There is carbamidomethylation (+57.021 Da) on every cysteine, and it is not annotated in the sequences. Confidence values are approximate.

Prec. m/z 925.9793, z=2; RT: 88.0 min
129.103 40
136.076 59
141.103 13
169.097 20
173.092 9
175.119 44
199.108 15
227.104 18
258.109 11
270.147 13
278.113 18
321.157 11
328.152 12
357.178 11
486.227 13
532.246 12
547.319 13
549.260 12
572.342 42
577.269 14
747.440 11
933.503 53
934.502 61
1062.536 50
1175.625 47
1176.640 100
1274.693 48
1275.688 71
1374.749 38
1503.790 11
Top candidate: GYGAEVVLEGETVATSLR, 90%
Modifications: none; Elemental formula: C80H131N21O29; Monoisotopic mass: 1849.9422 Da; Precursor error: +1.0 ppm; Measured neutral mass: 1849.944 Da; Stretches of unproven order: G1-G3, A4-V6, G10-E11, T12-V13, A14-L17
Fragment annotation: imm. Y (136.08), AT internal (173.09), y1 (175.12), GAE internal (258.11), b3 (278.11), GAEV internal (357.18), y5 (547.32), b6 (577.27), y7 (747.44), y9 (933.50), y9 13C (934.50), y10 (1062.54), y11 (1175.63), y12 (1274.69), y12 13C (1275.69)

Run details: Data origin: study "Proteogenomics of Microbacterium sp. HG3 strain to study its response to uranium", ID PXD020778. Organism(s): Microbacterium sp. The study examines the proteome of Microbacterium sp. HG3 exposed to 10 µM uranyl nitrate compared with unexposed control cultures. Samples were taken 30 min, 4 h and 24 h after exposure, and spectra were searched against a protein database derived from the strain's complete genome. Conditions of this sample: strain: HG3. Cleavage enzyme: trypsin. Data were collected on Q Exactive HF.